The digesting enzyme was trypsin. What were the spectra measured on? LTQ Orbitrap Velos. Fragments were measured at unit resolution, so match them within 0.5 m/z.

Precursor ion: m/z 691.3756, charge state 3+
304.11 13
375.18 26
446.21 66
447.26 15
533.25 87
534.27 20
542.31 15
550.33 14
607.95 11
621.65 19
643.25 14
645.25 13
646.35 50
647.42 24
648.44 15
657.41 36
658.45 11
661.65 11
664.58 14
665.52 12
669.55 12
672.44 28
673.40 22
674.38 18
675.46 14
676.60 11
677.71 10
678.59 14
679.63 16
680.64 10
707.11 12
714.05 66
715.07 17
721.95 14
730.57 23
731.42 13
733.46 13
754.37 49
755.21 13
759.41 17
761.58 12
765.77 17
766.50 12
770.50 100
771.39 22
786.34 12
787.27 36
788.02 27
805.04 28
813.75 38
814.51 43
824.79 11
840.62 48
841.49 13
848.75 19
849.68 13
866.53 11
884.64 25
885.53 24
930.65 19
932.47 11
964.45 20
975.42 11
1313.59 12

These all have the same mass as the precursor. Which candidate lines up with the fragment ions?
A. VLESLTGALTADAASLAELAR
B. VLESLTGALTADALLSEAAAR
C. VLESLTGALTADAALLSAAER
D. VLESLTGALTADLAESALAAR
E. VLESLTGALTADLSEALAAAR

C. Per candidate, the matched b and y ions number 10 for A, 7 for B, 14 for C, 8 for D and 8 for E.

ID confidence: 99%
Marked peaks: y2 = 304.11 | y3 = 375.18 | y4 = 446.21 | y5 = 533.25 | y6 = 646.35 | y7 = 759.41 | y16^2 = 765.77 | y19^2 = 930.65 | b5 = 542.31 | b14 = 1313.59 | b14^2 = 657.41 | b15^2 = 714.05 | b16^2 = 770.50 | b17^2 = 813.75 | b16-H2O^2 = 761.58 | b17-H2O^2 = 805.04 | b18-H2O^2 = 840.62 | y4 13C = 447.26 | y5 13C = 534.27 | y6 13C = 647.42